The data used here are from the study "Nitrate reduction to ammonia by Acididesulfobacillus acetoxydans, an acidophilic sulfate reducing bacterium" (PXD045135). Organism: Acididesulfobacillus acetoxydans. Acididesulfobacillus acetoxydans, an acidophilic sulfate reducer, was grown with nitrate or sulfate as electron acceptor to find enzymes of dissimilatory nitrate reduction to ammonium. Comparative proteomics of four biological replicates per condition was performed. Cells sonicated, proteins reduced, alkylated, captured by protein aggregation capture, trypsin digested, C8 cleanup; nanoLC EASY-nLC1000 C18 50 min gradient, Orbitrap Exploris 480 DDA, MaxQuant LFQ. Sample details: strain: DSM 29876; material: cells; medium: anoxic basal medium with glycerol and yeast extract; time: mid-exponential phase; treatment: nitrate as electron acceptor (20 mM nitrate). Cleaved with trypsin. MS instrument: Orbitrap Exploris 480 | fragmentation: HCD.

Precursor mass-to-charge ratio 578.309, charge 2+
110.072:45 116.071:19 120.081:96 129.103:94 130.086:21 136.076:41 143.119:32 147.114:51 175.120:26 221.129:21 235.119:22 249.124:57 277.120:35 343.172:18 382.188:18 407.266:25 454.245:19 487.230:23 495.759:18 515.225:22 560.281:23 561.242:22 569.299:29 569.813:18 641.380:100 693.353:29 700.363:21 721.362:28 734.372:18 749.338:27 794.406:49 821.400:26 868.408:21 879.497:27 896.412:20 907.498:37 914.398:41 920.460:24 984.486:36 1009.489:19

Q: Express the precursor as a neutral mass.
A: First m/z − 1.00728, then × 2: 1154.603 Da.

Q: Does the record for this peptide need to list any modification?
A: No, none.

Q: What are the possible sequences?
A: FETHPHFLK (prob. 90%)

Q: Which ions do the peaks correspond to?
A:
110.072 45 H immonium
116.071 19 n/a
120.081 96 F immonium
129.103 94 y1-H2O
130.086 21 y1-NH3
136.076 41 n/a
143.119 32 n/a
147.114 51 y1
175.120 26 n/a
221.129 21 n/a
235.119 22 internal HP
249.124 57 a2
277.120 35 b2
343.172 18 n/a
382.188 18 internal PHF
407.266 25 y3
454.245 19 n/a
487.230 23 a4
495.759 18 y8-H2O++
515.225 22 b4
560.281 23 n/a
561.242 22 n/a
569.299 29 precursor-H2O++
569.813 18 n/a
641.380 100 y5
693.353 29 n/a
700.363 21 n/a
721.362 28 n/a
734.372 18 n/a
749.338 27 b6
794.406 49 n/a
821.400 26 n/a
868.408 21 n/a
879.497 27 y7
896.412 20 b7
907.498 37 n/a
914.398 41 n/a
920.460 24 n/a
984.486 36 n/a
1009.489 19 b8

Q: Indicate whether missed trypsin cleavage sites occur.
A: No missed sites.